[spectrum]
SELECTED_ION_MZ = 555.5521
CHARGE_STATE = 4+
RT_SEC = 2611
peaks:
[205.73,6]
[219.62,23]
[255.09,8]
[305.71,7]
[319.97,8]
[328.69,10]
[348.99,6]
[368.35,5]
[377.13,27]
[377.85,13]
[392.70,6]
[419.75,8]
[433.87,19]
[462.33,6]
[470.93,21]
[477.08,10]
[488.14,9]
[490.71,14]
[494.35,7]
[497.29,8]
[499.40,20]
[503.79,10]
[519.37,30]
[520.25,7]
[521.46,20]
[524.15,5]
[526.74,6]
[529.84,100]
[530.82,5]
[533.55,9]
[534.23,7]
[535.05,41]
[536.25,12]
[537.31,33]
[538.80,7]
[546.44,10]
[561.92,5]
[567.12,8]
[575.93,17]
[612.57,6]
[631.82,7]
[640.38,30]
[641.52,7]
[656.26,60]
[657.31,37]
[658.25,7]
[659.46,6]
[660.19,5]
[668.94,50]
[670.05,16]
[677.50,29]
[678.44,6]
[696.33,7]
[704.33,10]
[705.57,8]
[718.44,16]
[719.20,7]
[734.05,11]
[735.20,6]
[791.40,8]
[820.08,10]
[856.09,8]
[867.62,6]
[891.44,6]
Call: [Carbamidomethyl]-RSHAEDLGNLEGVKPAVLTR (45%); RSH[Carbamidomethyl]AEDLGNLEGVKPAVLTR (25%)
Measured neutral mass: 2218.179 Da
Peak labels, taking the likeliest candidate: 656.26 is y6, 668.94 is b12(2+), 535.05 is y10(2+), 519.37 is b9(2+), 677.50 is y13(2+), 377.13 is b6(2+), 219.62 is b3(2+), 470.93 is y9(2+), 433.87 is b7(2+), 575.93 is b10(2+), 718.44 is b13(2+), 734.05 is y14(2+), 328.69 is y6(2+), 488.14 is y4, 856.09 is y16(2+), 791.40 is y15(2+), 891.44 is y17(2+)

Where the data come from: Cleaved with trypsin. Fragmentation technique: CID. Fragments were measured at unit resolution, so match them within 0.5 m/z.